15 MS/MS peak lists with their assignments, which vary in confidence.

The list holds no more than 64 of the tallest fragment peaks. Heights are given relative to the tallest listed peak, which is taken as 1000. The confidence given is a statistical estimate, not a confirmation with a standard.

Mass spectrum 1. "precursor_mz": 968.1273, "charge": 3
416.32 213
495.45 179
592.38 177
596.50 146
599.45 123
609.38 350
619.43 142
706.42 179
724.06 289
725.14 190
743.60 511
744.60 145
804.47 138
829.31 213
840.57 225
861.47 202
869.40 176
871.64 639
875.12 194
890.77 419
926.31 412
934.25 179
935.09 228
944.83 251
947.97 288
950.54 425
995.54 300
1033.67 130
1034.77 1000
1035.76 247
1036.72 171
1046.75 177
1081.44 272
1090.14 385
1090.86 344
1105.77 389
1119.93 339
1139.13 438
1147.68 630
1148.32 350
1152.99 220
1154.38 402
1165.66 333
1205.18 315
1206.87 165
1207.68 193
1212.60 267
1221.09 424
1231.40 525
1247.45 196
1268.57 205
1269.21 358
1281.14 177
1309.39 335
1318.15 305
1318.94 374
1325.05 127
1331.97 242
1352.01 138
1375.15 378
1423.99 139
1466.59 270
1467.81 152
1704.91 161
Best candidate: ENAFFDPNTEMGLTETAYQFTAGVLK[Label:13C(6)15N(2)], secure
Mass error: -0.7 ppm; Residues whose order the peaks leave open: E1-F4, P7-T9, M11-E15, A22-V24, L25-K26
What each peak is: 495.45 (y5) | 592.38 (b5-NH3) | 596.50 (y6) | 609.38 (b5) | 706.42 (b6-H2O) | 743.60 (y7) | 744.60 (y7 M+1) | 869.40 (y16 2+) | 871.64 (y8) | 890.77 (b16-H2O 2+) | 926.31 (b17-H2O 2+) | 934.25 (y17 2+) | 935.09 (b17 2+) | 1034.77 (y9) | 1035.76 (y9 M+1) | 1090.14 (y20 2+) | 1105.77 (y10) | 1147.68 (y21 2+) | 1154.38 (b20 2+) | 1165.66 (b10) | 1206.87 (y11) | 1221.09 (y22 2+) | 1231.40 (b22-H2O 2+) | 1268.57 (b23 2+ or a11) | 1309.39 (b24-H2O 2+) | 1318.15 (b24 2+)

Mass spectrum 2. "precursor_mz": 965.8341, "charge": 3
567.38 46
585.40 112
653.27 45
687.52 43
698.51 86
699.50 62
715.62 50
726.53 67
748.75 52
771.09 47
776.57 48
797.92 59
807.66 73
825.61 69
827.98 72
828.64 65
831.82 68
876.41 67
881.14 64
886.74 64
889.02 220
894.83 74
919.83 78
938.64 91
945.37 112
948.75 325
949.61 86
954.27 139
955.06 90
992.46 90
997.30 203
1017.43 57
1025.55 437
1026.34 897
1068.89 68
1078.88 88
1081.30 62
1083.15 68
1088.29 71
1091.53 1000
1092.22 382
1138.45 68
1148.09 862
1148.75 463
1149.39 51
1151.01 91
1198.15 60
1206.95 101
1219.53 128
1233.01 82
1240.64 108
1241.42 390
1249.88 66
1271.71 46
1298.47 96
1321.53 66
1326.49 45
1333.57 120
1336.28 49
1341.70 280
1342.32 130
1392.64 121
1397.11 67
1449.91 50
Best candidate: LTSNWLMGGVNEYLNK[Label:13C(6)15N(2)]NQVELLDTK[Label:13C(6)15N(2)], probable
Mass error: -0.5 ppm; Protein: Aspartyl/glutamyl-tRNA(Asn/Gln) amidotransferase subunit B (gatB, A6QIC7); Residues whose order the peaks leave open: L1-N4, G9-Q18, E20-L21, L22-K25
What each peak is: 585.40 (b5-NH3) | 726.53 (y6) | 825.61 (y7) | 997.30 (y17 2+) | 1025.55 (y18 2+) | 1091.53 (y19 2+) | 1148.09 (y20 2+) | 1206.95 (b21 2+) | 1240.64 (y21 2+)

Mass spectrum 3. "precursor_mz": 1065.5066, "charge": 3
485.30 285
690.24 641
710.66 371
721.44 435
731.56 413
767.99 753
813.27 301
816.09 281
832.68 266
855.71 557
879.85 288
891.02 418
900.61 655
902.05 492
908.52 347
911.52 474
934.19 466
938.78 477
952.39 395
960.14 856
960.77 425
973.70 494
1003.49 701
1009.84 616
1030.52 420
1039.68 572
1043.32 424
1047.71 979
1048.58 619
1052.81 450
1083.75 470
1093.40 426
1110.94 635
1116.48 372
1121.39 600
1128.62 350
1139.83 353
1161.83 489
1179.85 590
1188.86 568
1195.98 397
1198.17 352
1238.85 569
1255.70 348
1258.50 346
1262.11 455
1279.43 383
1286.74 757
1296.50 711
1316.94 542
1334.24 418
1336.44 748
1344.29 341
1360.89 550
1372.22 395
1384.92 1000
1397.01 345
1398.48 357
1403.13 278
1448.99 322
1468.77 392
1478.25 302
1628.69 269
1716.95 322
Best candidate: NQLAPGTEGGFTTYWPTNEVMPIFDAAMK[Label:13C(6)15N(2)], uncertain
What each peak is: 690.24 (y6) | 879.85 (y15 2+) | 900.61 (y8) | 911.52 (b17 2+) | 960.77 (y16 2+) | 1336.44 (y24 2+) | 1384.92 (y25 2+)

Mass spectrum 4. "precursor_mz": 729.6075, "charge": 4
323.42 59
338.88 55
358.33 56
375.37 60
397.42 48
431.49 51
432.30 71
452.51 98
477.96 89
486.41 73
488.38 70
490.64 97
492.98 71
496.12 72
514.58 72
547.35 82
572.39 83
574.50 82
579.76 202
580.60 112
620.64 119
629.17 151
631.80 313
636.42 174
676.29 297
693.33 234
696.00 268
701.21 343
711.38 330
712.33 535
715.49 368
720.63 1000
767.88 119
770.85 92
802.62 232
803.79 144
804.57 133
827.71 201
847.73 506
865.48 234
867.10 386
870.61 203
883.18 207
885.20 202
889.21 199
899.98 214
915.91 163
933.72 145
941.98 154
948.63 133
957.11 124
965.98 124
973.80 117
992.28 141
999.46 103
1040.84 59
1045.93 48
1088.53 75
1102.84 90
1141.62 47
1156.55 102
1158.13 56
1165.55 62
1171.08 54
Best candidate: QPTPDK[Label:13C(6)15N(2)]AEDNAFFPSPYSLSQYTAPK[Label:13C(6)15N(2)], outside chance
What each peak is: 323.42 (y3) | 358.33 (y6 2+) | 496.12 (b9 2+) | 715.49 (y6) | 802.62 (y7) | 803.79 (y7 M+1) | 827.71 (b15 2+) | 867.10 (b16-H2O 2+) | 948.63 (b17-H2O 2+) | 992.28 (b18-H2O 2+)

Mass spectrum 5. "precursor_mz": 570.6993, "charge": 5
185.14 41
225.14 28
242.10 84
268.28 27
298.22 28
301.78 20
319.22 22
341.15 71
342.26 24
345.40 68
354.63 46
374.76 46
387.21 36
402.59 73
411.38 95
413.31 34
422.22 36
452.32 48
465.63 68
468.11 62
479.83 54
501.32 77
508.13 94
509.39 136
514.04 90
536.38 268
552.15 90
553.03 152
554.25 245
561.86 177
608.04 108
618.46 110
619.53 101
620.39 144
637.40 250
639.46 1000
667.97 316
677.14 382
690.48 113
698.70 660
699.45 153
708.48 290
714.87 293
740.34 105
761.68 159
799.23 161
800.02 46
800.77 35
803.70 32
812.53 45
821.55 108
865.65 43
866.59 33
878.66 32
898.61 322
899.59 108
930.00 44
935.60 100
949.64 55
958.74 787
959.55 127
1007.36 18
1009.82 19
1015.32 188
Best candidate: SPFGGGVHTPELHADNLEGILAQSPGLK[Label:13C(6)15N(2)], probable
Mass error: +0.1 ppm; Residues whose order the peaks leave open: S1-P2, F3-L17, P25-G26, L27-K28
What each peak is: 185.14 (b2) | 268.28 (y2) | 319.22 (y6 2+) | 411.38 (y8 2+) | 422.22 (y4) | 509.39 (y5) | 620.39 (y6-NH3 or b18 3+) | 637.40 (y6) | 639.46 (b19 3+) | 677.14 (b20 3+) | 690.48 (y7-H2O) | 708.48 (y7) | 714.87 (b21 3+) | 821.55 (y8) | 865.65 (b17 2+) | 930.00 (b18 2+) | 958.74 (b19 2+) | 1015.32 (b20 2+)

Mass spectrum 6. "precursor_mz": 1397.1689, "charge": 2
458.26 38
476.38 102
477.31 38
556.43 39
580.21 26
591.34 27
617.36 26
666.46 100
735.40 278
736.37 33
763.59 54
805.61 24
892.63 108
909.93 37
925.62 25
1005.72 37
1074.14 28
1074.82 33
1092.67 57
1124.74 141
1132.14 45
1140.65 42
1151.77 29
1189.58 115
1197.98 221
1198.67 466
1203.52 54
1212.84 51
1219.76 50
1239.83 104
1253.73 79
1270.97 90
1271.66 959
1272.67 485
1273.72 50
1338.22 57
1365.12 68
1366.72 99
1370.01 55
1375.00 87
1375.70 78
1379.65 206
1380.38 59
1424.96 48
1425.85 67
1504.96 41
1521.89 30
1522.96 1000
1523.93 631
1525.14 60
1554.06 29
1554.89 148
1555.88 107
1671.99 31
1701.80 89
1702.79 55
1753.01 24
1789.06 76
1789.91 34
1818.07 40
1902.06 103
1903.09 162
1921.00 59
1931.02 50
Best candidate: GVLETR[Label:13C(6)15N(4)]PELSFPADMYLEGSDQYR[Label:13C(6)15N(4)], secure
Mass error: +0.1 ppm; Protein: Isoleucine--tRNA ligase (ileS, A6QG93); Residues whose order the peaks leave open: G1-E4, T5-R6, P12-D14, Y16-E18, G19-S20, Q22-R24
What each peak is: 458.26 (y3-H2O) | 476.38 (y3) | 477.31 (y3 M+1) | 591.34 (y4) | 666.46 (b6) | 735.40 (y6) | 736.37 (y6 M+1) | 763.59 (b7) | 892.63 (b8) | 1005.72 (b9) | 1074.82 (b10-H2O) | 1092.67 (b10) | 1140.65 (y9) | 1197.98 (y20 2+) | 1239.83 (b11) | 1271.66 (y10) | 1272.67 (y10 M+1) | 1504.96 (b14-H2O) | 1522.96 (b14) | 1523.93 (b14 M+1) | 1554.89 (y13) | 1555.88 (y13 M+1) | 1701.80 (y14) | 1702.79 (y14 M+1) | 1902.06 (y16)

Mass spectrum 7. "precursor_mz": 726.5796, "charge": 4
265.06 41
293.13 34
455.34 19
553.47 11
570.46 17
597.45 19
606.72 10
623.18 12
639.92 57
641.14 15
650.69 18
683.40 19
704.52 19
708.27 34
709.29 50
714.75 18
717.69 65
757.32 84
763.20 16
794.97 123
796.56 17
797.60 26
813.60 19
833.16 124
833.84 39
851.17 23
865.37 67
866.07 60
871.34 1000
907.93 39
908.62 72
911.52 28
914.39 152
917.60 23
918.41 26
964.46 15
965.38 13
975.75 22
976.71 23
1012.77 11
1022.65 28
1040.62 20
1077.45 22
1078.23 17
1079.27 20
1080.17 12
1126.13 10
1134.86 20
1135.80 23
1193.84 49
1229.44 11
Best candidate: YENDIDGFGYK[Label:13C(6)15N(2)]WETHEDILDNDAK[Label:13C(6)15N(2)], secure
Mass error: -0.4 ppm; Protein: Hit-family protein involved in cell-cycle regulation (NWMN_1729, A0A0H3K8Y9); Residues whose order the peaks leave open: G7-F8, G9-K11, W12-E13, T14-E16, D17-K24
What each peak is: 265.06 (a2) | 293.13 (b2) | 639.92 (y11 2+) | 757.32 (y19 3+) | 794.97 (y20 3+) | 797.60 (y13 2+) | 833.16 (y21 3+) | 871.34 (y22 3+) | 911.52 (y8) | 914.39 (y23 3+) | 975.75 (y16 2+) | 1077.45 (y18 2+)

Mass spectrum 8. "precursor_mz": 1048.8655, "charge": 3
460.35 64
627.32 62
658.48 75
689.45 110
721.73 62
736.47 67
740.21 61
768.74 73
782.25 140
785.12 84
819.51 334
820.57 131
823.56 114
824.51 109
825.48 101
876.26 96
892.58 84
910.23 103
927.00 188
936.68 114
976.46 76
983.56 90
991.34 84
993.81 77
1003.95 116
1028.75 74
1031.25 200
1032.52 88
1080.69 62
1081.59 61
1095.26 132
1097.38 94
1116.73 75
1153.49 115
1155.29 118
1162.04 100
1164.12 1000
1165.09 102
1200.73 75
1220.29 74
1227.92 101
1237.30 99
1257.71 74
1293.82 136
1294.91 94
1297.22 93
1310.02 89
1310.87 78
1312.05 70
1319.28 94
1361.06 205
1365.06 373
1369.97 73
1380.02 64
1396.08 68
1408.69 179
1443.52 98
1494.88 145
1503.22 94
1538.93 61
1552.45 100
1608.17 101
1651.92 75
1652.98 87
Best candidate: DKANYQVPYTITVN[Deamidated]GTSQNILSNLTFNK, uncertain; DKAN[Deamidated]YQVPYTITVNGTSQNILSNLTFNK, outside chance; DKANYQVPYTITVNGTSQN[Deamidated]ILSNLTFNK, outside chance; DKANYQ[Deamidated]VPYTITVNGTSQNILSNLTFNK, outside chance
What each peak is under the best match: 736.47 (y6) | 819.51 (b7) | 820.57 (b7 M+1) | 823.56 (y7) | 876.26 (y16 2+) | 936.68 (y8) | 1162.04 (b21 2+) | 1293.82 (b11) | 1294.91 (b11 M+1) | 1310.02 (b24-H2O 2+) | 1651.92 (y15) | 1652.98 (y15 M+1)

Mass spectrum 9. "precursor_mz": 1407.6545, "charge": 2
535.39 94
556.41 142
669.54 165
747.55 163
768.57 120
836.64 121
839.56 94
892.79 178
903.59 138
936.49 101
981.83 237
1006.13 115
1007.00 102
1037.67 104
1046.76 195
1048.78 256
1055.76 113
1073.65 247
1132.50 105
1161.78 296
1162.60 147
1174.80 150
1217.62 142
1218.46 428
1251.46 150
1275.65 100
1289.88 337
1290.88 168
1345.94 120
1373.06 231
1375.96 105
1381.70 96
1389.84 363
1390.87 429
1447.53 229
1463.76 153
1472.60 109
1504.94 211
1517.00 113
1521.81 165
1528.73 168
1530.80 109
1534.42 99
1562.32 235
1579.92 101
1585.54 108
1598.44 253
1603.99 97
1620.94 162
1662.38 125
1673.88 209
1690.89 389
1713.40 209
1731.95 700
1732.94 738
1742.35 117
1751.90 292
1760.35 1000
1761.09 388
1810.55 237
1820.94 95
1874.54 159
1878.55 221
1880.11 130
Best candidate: EQEVFMGDFPLMTDTGTFVINGAER[Label:13C(6)15N(4)], probable
Mass error: +1.0 ppm; Protein: DNA-directed RNA polymerase subunit beta (rpoB, A6QEJ4); Residues whose order the peaks leave open: E1-D8, P10-L11, G16-F18, N21-R25
What each peak is: 556.41 (y5) | 669.54 (y6) | 747.55 (b6-NH3) | 768.57 (y7) | 936.49 (b8) | 1073.65 (y10) | 1174.80 (y11) | 1275.65 (b11-H2O) | 1289.88 (y12) | 1290.88 (y12 M+1) | 1390.87 (y13) | 1521.81 (y14) | 1731.95 (y16) | 1732.94 (y16 M+1)

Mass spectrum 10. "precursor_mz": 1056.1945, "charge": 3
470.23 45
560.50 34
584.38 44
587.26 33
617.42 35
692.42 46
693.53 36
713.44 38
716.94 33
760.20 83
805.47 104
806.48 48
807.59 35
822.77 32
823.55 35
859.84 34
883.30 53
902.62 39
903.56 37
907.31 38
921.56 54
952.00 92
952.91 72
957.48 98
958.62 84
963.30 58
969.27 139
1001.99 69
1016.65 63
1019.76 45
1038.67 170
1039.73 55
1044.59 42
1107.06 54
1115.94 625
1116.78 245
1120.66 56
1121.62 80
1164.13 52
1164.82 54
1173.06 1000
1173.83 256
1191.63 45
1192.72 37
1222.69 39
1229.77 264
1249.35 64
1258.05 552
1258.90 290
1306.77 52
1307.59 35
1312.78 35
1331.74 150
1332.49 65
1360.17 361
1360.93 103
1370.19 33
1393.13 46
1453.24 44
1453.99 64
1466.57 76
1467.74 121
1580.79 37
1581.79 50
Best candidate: MMGEGFGINPTEGEVVSPIAGR[Label:13C(6)15N(4)]VDNVFPTK[Label:13C(6)15N(2)], probable
Mass error: +0.7 ppm; Residues whose order the peaks leave open: G3-E4, G5-F6, G7-I8, P10-E12, G13-V16, S17-R22, V23-D24, N25-K30
What each peak is: 713.44 (y6) | 760.20 (y14 2+) | 805.47 (b8-H2O) | 806.48 (b8-H2O M+1) | 823.55 (b8) | 952.00 (y18 2+) | 969.27 (y28 3+) | 1115.94 (y21 2+) | 1120.66 (b22 2+) | 1173.06 (y22 2+) | 1258.05 (y24 2+) | 1360.17 (y26 2+)

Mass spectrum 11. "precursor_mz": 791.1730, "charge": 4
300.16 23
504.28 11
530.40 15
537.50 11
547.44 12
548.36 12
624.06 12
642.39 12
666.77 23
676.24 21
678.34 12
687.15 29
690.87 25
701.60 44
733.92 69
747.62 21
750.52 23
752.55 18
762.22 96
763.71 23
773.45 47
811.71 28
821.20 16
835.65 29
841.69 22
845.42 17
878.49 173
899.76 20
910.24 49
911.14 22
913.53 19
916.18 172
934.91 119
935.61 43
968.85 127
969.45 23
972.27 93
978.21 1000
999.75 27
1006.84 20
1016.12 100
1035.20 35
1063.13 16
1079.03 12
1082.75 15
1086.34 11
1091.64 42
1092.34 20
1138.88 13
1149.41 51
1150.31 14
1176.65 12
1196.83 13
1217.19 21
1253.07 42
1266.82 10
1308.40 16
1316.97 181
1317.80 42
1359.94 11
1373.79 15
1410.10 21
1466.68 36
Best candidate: LSLGVENYEDIER[Label:13C(6)15N(4)]DIIQALDK[Label:13C(6)15N(2)]AQIGEIV, probable
Mass error: +0.2 ppm; Protein: homocysteine desulfhydrase (NWMN_0351, A0A0H3KEB2); Residues whose order the peaks leave open: L1-I16, A22-Q23, I27-V28
What each peak is: 878.49 (b23 3+) | 916.18 (b24 3+) | 934.91 (b25 3+) | 935.61 (b16 2+) | 972.27 (b26-NH3 3+ or b26-H2O 3+) | 978.21 (b26 3+) | 999.75 (b17 2+) | 1035.20 (b18 2+) | 1091.64 (b19 2+) | 1149.41 (b20 2+) | 1217.19 (b21 2+) | 1316.97 (b23 2+)

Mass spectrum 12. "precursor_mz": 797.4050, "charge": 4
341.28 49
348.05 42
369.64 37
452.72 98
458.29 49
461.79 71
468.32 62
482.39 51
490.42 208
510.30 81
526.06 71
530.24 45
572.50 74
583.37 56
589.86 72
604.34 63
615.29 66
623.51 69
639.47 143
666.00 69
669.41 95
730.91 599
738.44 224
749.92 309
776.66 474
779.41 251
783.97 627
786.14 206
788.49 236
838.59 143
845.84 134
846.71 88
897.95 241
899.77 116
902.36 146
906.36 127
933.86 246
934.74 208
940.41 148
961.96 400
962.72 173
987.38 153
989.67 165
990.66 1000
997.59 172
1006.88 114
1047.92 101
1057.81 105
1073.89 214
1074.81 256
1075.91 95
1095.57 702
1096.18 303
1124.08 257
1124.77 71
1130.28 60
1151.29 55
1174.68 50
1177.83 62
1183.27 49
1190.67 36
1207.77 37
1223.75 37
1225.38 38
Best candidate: HTDGVEVTTGPLGQGFAMSVGLALAEDHLAGK[Label:13C(6)15N(2)], probable
Mass error: +0.1 ppm; Protein: Transketolase (tkt, P66962); Residues whose order the peaks leave open: H1-V5, P11-L12, G15-K32
What each peak is: 510.30 (b5) | 604.34 (b12 2+) | 639.47 (b6) | 730.91 (y22 3+) | 738.44 (b7) | 749.92 (y23 3+) | 897.95 (y18 2+) | 940.41 (b9) | 961.96 (y19 2+) | 990.66 (y20 2+) | 997.59 (b10) | 1095.57 (y22 2+) | 1124.08 (y23 2+) | 1174.68 (y24 2+) | 1207.77 (b12) | 1225.38 (y25 2+)

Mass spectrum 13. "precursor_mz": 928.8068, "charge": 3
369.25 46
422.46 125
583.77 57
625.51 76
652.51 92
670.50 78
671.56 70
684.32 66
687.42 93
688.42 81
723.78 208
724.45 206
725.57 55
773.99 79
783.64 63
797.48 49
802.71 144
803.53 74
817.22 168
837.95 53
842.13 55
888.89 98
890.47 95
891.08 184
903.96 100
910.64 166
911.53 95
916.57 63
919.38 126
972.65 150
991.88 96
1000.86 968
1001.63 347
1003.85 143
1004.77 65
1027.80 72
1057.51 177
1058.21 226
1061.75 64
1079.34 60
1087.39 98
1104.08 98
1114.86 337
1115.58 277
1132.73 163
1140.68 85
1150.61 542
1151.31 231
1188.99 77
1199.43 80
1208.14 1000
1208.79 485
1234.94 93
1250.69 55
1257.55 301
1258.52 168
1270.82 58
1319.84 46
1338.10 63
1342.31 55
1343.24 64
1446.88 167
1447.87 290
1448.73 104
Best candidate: VGLVDADIYGFSVPDMMGIDEKP[Oxidation]GIK via the M+2 peak, favoured; VGLVDADIYGFSVPDM[Oxidation]MGIDEKPGIK via the M+2 peak, outside chance
Protein: Iron-sulfur cluster carrier protein (NWMN_2067, A0A0H3K9T9)
What each peak is under the best match: 369.25 (b4) | 652.51 (b7-H2O) | 687.42 (y6) | 783.64 (b8) | 802.71 (y7) | 803.53 (y7 M+1) | 817.22 (y15 2+) | 890.47 (y16 2+) | 919.38 (y17 2+) | 972.65 (y9) | 1000.86 (y18 2+) | 1003.85 (b10) | 1004.77 (b10 M+1) | 1057.51 (y19 2+) | 1114.86 (y20 2+) | 1132.73 (b11-H2O) | 1234.94 (y11) | 1257.55 (y23 2+) | 1342.31 (y25 2+) | 1446.88 (y13)

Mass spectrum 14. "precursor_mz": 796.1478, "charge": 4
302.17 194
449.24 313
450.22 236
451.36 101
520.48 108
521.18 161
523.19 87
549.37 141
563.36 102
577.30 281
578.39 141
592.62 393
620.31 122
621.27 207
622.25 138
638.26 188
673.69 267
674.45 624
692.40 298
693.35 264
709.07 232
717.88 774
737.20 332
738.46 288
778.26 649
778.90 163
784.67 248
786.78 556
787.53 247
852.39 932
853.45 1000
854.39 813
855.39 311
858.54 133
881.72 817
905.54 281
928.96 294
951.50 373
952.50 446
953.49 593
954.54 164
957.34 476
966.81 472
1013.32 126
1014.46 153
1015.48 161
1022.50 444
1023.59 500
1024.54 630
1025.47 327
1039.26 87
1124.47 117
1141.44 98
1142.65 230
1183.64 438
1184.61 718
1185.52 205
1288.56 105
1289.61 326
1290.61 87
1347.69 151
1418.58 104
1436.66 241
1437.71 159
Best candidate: unknown

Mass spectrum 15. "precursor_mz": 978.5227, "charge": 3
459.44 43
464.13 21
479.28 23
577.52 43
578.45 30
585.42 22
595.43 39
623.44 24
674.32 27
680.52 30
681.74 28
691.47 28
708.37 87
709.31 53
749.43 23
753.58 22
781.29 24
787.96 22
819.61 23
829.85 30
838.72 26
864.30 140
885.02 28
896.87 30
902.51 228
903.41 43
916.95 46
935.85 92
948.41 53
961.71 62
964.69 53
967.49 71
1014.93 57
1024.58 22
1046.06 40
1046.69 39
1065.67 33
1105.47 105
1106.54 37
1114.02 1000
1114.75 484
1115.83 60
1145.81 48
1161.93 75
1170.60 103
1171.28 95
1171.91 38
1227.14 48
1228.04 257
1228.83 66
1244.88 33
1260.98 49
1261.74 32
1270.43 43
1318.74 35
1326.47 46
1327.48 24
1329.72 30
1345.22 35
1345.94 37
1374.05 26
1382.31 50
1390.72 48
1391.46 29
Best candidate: NDDK[Label:13C(6)15N(2)]NLPTNQNVAQLVEDLR[Label:13C(6)15N(4)]LEIQK[Label:13C(6)15N(2)], secure
Mass error: -0.1 ppm; Protein: Uncharacterized protein SAV0385 (SAV0385, P60854); Residues whose order the peaks leave open: N1-D2, K4-N5, P7-Q14, L15-I23, Q24-K25
What each peak is: 577.52 (b5-H2O) | 595.43 (b5) | 691.47 (b6-NH3) | 864.30 (y22 3+) | 902.51 (y23 3+) | 1114.02 (y19 2+) | 1170.60 (y20 2+) | 1326.47 (b23 2+) | 1374.05 (y11)

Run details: Derived from Staphylococcus aureus subsp. aureus str. Newman. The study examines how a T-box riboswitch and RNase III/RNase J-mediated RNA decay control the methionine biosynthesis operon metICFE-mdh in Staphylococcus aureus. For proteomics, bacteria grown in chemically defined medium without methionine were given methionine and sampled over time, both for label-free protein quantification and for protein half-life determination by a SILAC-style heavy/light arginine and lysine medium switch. The proteins had been digested by trypsin. The fragment scans are low resolution (about ±0.5 m/z).